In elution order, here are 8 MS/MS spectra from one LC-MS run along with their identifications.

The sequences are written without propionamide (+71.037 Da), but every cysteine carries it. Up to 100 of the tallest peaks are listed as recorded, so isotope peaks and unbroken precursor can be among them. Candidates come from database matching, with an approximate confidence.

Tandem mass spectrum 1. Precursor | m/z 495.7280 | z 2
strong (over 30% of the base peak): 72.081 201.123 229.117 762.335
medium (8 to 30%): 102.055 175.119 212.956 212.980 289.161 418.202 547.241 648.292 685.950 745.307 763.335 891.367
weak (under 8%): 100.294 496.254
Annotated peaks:
175.119  y1 +R
289.161  y2 +N
418.202  y3 +E
547.241  y4 +E
648.292  y5 +T
762.335  y6 +N
891.367  y7 +E
229.117  b2 +VE
745.307  y6-NH3
201.123  a2
72.081  immonium V
102.055  immonium E
763.335  y6 isotope
Likeliest peptide: VENTEENR (confidence 99%)
Backbone bonds with an ion: 7 of 7

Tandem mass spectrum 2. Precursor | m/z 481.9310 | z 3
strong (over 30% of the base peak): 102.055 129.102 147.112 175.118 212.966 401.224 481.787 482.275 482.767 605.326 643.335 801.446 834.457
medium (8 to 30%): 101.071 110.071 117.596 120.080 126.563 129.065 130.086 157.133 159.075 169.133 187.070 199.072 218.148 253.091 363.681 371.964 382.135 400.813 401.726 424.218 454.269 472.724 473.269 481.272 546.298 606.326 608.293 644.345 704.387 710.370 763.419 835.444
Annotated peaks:
147.112  y1 +K
218.148  y2 +A
605.326  y6
704.387  y7 +V
801.446  y8 +P
401.224  y8++
643.335  b6
129.102  y1-H2O
130.086  y1-NH3
101.071  immonium Q
102.055  immonium E
401.726  y8++ isotope
606.326  y6 isotope
Likeliest peptide: KLANSEPVGTQTAK (confidence 90%)
Backbone bonds with an ion: 5 of 13

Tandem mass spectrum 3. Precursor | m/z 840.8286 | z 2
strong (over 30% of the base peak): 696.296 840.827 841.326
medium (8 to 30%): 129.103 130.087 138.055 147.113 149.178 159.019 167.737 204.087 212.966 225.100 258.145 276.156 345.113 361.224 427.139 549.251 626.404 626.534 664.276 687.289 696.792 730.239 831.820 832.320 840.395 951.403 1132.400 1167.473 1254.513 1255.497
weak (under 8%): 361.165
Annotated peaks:
147.113  y1 +K
276.156  y2 +E
549.251  y5 +GTD
664.276  y6 +D
951.403  y8 +CL
1167.473  y10 +TD
1254.513  y11 +S
696.296  y12++ +H
427.139  b3 +CDH
730.239  b6 +STD
1132.400  b9 +CLD
129.103  y1-H2O
130.087  y1-NH3
258.145  y2-H2O
687.289  y12-H2O++
831.820  prec-H2O++
840.827  prec++
225.100  int(HS)
696.792  y12++ isotope
832.320  prec-H2O++ isotope
841.326  prec++ isotope
Likeliest peptide: CDHSTDCLDGTDEK (confidence 99%)
Backbone bonds with an ion: 8 of 13

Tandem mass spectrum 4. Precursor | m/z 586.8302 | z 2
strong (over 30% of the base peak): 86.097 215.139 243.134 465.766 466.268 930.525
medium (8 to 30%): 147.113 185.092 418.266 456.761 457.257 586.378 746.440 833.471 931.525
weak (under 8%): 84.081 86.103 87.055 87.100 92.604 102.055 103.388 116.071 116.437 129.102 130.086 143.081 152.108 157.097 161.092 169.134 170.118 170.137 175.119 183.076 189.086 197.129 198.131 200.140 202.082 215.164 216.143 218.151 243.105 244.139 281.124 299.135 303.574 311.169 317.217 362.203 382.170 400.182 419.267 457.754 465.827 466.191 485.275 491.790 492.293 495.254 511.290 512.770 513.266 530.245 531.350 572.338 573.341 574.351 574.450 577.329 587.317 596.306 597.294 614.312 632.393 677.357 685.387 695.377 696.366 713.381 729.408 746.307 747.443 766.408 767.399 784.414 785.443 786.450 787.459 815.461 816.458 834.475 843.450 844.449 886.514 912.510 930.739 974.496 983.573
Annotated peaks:
147.113  y1 +K
218.151  y2 +A
317.217  y3 +V
418.266  y4 +T
531.350  y5 +L
632.393  y6 +T
746.440  y7 +N
833.471  y8 +S
930.525  y9 +P
465.766  y9++
243.134  b2 +LE
129.102  y1-H2O
130.086  y1-NH3
200.140  y2-H2O
729.408  y7-NH3
815.461  y8-H2O
912.510  y9-H2O
456.761  y9-H2O++
457.257  y9-NH3++
215.139  a2
157.097  int(PS-CO)
185.092  int(PS)
202.082  int(SN)
281.124  int(PSN-H2O)
299.135  int(PSN)
400.182  int(PSNT)
513.266  int(PSNTL)
614.312  int(PSNTLT)
84.081  immonium K-NH3
86.097  immonium L/I
87.055  immonium N
102.055  immonium E
87.100  immonium L/I isotope
216.143  a2 isotope
244.139  b2 isotope
419.267  y4 isotope
457.754  y9-NH3++ isotope
466.268  y9++ isotope
747.443  y7 isotope
834.475  y8 isotope
931.525  y9 isotope
Likeliest peptide: LEPSNTLTVAK (confidence 99%)
Backbone bonds with an ion: 9 of 10

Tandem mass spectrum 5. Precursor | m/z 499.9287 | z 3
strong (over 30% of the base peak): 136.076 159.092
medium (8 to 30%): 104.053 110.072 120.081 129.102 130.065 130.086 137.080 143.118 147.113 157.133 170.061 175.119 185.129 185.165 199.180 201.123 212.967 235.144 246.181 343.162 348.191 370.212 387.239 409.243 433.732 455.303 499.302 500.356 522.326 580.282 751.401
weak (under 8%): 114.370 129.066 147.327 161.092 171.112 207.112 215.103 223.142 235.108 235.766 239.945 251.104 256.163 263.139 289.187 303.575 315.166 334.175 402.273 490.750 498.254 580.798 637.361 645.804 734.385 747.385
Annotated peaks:
147.113  y1 +K
246.181  y2 +V
409.243  y3 +Y
522.326  y4 +I
637.361  y5 +D
751.401  y6 +N
185.129  b2 +LA
348.191  b3 +Y
747.385  b6 +VWN
129.102  y1-H2O
130.086  y1-NH3
734.385  y6-NH3
157.133  a2
207.112  int(AY-CO)
235.108  int(AY)
235.144  int(YV-CO)
263.139  int(YV)
334.175  int(AYV)
343.162  int(NDI)
136.076  immonium Y
159.092  immonium W
137.080  immonium Y isotope
Likeliest peptide: LAYVWNNDIYVK (confidence 99%)
Backbone bonds with an ion: 8 of 11

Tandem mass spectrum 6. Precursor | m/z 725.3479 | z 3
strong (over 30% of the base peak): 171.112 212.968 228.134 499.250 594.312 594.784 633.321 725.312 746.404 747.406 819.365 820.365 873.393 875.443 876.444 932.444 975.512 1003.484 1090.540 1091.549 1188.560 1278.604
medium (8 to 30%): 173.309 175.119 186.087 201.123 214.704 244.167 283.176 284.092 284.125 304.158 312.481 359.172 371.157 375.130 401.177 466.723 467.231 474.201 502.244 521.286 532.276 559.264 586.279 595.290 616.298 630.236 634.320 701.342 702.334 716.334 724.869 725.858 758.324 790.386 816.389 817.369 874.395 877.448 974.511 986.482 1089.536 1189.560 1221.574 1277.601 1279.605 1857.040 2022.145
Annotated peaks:
244.167  y2 +KP
701.342  y7
873.393  y9 +GD
986.482  y10 +L
586.279  y12++ +NA
819.365  b7
932.444  b8 +I
466.723  b8++
1003.484  b9 +A
502.244  b9++
559.264  b10++ +N
1188.560  b11 +A
594.784  b11++
499.250  y5-H2O
401.177  b7-H2O++
284.125  int(PAD)
371.157  int(DSPA)
595.290  b11++ isotope
820.365  b7 isotope
874.395  y9 isotope
1189.560  b11 isotope
Likeliest peptide: DRPSFSEIANALGDSPADSKP (confidence 90%)
Backbone bonds with an ion: 8 of 20
Apparently also in the isolation window: VAGMDVELTVEER, 2+, precursor 724.36. Ions: b2 171.112, y1 175.119, b3 228.134, y2 304.158, b4 359.172, b5 474.201, y5 633.321, y6 746.404, y7 875.443, y8 974.511, y9 1089.536, y11 1277.601

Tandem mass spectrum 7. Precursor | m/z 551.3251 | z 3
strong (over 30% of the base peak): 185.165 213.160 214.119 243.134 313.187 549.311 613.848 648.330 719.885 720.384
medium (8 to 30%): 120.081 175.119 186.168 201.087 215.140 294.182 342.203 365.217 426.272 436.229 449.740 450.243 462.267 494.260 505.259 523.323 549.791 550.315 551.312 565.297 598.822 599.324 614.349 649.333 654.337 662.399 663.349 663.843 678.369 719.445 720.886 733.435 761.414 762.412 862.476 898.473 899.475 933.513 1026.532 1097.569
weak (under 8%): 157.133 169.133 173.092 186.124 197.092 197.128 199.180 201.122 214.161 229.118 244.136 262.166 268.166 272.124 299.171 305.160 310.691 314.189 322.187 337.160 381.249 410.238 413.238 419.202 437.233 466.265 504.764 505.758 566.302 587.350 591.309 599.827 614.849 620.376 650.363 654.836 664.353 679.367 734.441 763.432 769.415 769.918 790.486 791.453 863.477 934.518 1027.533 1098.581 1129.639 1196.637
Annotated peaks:
175.119  y1 +R
322.187  y2 +F
436.229  y3 +N
549.311  y4 +I
662.399  y5 +I
733.435  y6 +A
862.476  y7 +E
933.513  y8 +A
1129.639  y10 +PV
613.848  y11++ +P
214.119  b2 +VN
313.187  b3 +V
426.272  b4 +I
523.323  b5 +P
620.376  b6 +P
719.445  b7 +V
790.486  b8 +A
305.160  y2-NH3
419.202  y3-NH3
197.092  b2-NH3
186.124  a2
268.166  int(PVA)
272.124  int(AEA)
294.182  int(PPV)
365.217  int(PPVA)
494.260  int(PPVAE)
565.297  int(PPVAEA)
120.081  immonium F
314.189  b3 isotope
437.233  y3 isotope
550.315  y4 isotope
566.302  int(PPVAEA) isotope
614.349  y11++ isotope
614.849  y11++ 2nd isotope
734.441  y6 isotope
863.477  y7 isotope
934.518  y8 isotope
Likeliest peptide: VNVIPPVAEAIINFR (confidence 99%)
Backbone bonds with an ion: 13 of 14
Apparently also in the isolation window: LVLEVAQHLGESTVR, 3+, precursor 550.98. Ions: b2 213.160, y4 462.267, y5 591.309, y6 648.330, y7 761.414, y8 898.473, y9 1026.532, y10 1097.569, y11 1196.637

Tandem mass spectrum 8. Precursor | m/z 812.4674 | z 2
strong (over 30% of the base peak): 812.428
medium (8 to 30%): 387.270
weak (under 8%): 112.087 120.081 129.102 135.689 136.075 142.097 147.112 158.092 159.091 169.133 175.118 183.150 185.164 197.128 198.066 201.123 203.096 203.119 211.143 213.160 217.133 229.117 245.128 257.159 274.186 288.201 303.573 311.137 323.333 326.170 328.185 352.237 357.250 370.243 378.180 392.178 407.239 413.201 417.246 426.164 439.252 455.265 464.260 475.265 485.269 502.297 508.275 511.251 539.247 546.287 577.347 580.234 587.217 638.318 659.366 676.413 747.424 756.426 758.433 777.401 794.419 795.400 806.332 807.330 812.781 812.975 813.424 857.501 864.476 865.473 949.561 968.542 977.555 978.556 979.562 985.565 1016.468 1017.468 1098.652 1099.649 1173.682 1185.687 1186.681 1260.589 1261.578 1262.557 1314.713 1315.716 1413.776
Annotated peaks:
175.118  y1 +R
288.201  y2 +L
417.246  y3 +E
546.287  y4 +E
659.366  y5 +L
758.433  y6 +V
857.501  y7 +V
985.565  y8 +Q
1098.652  y9 +I
1185.687  y10 +S
1314.713  y11 +E
1413.776  y12 +V
211.143  b2 +LP
439.252  b4 +VE
158.092  y1-NH3
968.542  y8-NH3
747.424  y13-NH3++
508.275  b5-H2O
183.150  a2
326.170  int(PVE)
413.201  int(PVES)
112.087  immonium R-NH3
1099.649  y9 isotope
1186.681  y10 isotope
1315.716  y11 isotope
Likeliest peptide: LPVESIQVVLEELR (confidence 99%)
Backbone bonds with an ion: 12 of 13

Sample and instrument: The analysed material came from Bos taurus. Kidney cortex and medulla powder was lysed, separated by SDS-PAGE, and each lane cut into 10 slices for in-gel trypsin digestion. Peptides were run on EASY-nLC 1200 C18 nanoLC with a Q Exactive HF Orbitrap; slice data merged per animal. Recorded for this sample: strain: German Holstein; material: kidney cortex and medulla; medium: total mixed ration, 15% crude protein. The protease here was trypsin. Instrument of acquisition: Q Exactive HF.